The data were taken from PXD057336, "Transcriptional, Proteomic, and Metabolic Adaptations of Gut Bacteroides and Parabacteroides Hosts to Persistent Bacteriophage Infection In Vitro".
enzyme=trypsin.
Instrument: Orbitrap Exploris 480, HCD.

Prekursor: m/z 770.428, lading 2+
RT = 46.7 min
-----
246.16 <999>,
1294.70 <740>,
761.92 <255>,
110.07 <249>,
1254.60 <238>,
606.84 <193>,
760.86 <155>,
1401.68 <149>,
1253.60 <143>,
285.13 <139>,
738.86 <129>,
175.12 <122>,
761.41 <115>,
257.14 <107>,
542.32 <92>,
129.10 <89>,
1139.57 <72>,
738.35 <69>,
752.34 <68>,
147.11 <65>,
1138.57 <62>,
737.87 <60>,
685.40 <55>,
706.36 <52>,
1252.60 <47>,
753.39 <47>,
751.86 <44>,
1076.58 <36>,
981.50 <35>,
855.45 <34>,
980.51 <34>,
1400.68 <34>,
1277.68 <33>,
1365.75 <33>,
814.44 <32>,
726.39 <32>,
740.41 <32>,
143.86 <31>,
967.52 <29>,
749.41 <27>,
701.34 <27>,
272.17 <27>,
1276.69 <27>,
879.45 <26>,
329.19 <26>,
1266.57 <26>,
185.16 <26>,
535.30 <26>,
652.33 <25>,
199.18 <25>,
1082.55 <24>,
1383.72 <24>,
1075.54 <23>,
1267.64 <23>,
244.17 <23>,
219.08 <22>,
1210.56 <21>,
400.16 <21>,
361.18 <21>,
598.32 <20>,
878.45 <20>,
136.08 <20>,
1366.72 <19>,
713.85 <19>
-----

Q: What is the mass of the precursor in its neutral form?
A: Mass (neutral) 1538.841 Da, computed as (m/z − 1.00728) × 2.

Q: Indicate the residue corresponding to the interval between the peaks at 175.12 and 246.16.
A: Between the peaks lies a gap of 71.04, matching alanine (A), for which the residue mass is 71.04.

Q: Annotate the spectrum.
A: 175.12 y1+ +R; 246.16 y2+ +A; 361.18 y3+ +D; 685.40 y6+ +PVK; 814.44 y7+ +E; 542.32 y9++ +LR; 606.84 y10++ +E; 1294.70 b11+; 1365.75 b12+ +A; 598.32 y10-NH3++; 1276.69 b11-H2O+; 1277.68 b11-NH3+; 185.16 a2+; 761.92 p-NH3++

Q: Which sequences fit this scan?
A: VLDELREPVKDAR, high, 99%

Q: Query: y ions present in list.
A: y1, y2, y3, y6, y7, y9 and y10.

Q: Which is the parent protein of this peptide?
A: Lipoprotein, rSAM/lipoprotein system (DW712_12915, A0A414L8R9, Bacteroides intestinalis), residues 57 to 69; the same sequence is also encoded elsewhere (other genes: 4).